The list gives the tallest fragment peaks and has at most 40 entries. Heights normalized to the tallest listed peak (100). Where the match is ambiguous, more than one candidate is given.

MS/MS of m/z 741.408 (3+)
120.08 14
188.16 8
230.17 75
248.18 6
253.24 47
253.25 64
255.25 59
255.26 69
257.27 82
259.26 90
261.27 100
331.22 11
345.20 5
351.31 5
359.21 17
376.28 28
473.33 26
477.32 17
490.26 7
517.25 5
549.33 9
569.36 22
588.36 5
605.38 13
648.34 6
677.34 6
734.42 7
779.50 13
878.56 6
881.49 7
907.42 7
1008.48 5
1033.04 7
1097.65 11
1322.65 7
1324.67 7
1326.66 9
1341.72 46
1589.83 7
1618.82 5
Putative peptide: [+229.1629]-TVRPLVSDEDFEQTK[+229.1629]
Match probability: 0.99
Mods: a TMT 6/10/11-plex tag on the N-terminus and a TMT 6/10/11-plex tag on K15
Formula: C92[13C]8H162N22[15N]2O32
Explained intensity: 32%
Bonds covered: 7 of 14
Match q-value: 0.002
Source protein: Carnitine O-acetyltransferase (MGAL_10B052664, A0A8B6DJD2)
Taxon: Mytilus galloprovincialis
Observed mass: 2221.202 Da
Order not fixed by the main ion series: V2-D8, E9-D10
Peak annotations: 230.17 cleaved tag | 1341.72 b10 | 376.28 y1 | 569.36 b3-NH3 | 477.32 y2 | 120.08 Imm-F | 779.50 b5-NH3 | 605.38 y3 | 331.22 b1 | 1097.65 b8 | 549.33 b8++ | 490.26 y6-NH3++ | 881.49 y5 | 734.42 y4 | 878.56 b6-NH3 | 1618.82 y12-H2O | 588.36 y3-NH3

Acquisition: Sample source (organism): Mytilus galloprovincialis. The sample: material: oocytes; multiplexed conditions: seawater control, DMSO 1.5 M, ethylene glycol 1.5 M, each cryoprotectant with flash freezing or monitored slow freezing; fraction: 4. The proteins were cleaved with trypsin. Run on LTQ Orbitrap Elite.